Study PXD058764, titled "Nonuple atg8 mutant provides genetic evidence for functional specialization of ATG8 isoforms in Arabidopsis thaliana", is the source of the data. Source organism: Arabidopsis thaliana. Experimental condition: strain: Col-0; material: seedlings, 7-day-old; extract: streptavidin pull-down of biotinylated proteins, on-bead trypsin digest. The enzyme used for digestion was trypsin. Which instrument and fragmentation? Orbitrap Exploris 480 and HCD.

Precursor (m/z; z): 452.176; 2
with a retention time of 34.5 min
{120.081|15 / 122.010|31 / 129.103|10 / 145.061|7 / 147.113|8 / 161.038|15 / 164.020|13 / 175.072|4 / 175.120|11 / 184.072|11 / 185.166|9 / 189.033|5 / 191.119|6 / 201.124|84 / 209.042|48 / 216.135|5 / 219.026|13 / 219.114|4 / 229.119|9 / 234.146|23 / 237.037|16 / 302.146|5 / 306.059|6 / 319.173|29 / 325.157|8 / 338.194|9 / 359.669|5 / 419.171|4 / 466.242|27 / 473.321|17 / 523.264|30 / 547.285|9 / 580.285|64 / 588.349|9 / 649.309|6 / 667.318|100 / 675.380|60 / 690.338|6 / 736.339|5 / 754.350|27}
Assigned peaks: [(120.081, "imm. F"), (122.010, "a1"), (145.061, "int SG"), (175.072, "int SS"), (175.120, "y1"), (209.042, "a2"), (219.026, "b2-H2O"), (237.037, "b2"), (302.146, "y3-NH3"), (306.059, "b3-H2O"), (319.173, "y3"), (325.157, "y7-H2O(2+)"), (466.242, "y4"), (523.264, "y5"), (580.285, "y6"), (649.309, "y7-H2O"), (667.318, "y7"), (736.339, "y8-H2O"), (754.350, "y8")]
Match: C(mmts)SSGGFGSR (99%)
Chemical formula: C34H54N12O13S2; Share of listed intensity explained: 58%; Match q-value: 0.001